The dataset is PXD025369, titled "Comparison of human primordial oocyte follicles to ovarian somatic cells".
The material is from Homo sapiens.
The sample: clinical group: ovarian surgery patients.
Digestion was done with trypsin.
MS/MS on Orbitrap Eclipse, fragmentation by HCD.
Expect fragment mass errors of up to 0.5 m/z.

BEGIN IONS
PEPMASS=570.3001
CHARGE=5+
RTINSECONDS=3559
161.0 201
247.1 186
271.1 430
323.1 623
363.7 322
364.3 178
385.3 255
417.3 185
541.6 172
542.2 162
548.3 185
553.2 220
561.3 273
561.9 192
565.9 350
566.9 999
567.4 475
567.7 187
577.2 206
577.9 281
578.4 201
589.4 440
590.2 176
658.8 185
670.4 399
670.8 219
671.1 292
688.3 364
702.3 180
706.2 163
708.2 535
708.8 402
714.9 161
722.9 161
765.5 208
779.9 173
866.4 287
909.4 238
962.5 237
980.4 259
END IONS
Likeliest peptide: RSPTFHLGDAAHLQAEIHTGSHVPLR
Estimated confidence: almost certain, 99%
Theoretical neutral mass: 2846.4688 Da | Precursor mass error: -1.7 ppm | Share of listed intensity explained: 51% | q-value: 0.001 | Protein: Zona pellucida sperm-binding protein 3 (ZP3, P21754) | Residues: 186-211 | Protein's organism: Homo sapiens | Measured neutral mass: 2846.464 Da | Residues the ladder does not order: R1-F5, G8-A11, A15-T19, G20-V23, P24-R26
Ions assigned: {"y3": 385.3, "y7": 765.5, "y12^2": 658.8, "y13^2": 722.9, "y14^2": 779.9, "y15^3": 565.9, "y19^3": 670.4, "b5": 589.4, "b6^2": 363.7, "b11^2": 577.2, "b3-H2O": 323.1, "a5": 561.3, "b13^2 or y20-H2O^3": 702.3, "y6 or y20^3": 708.2, "y8 or b16^2": 866.4, "parent-H2O^5": 566.9, "b5 13C": 590.2}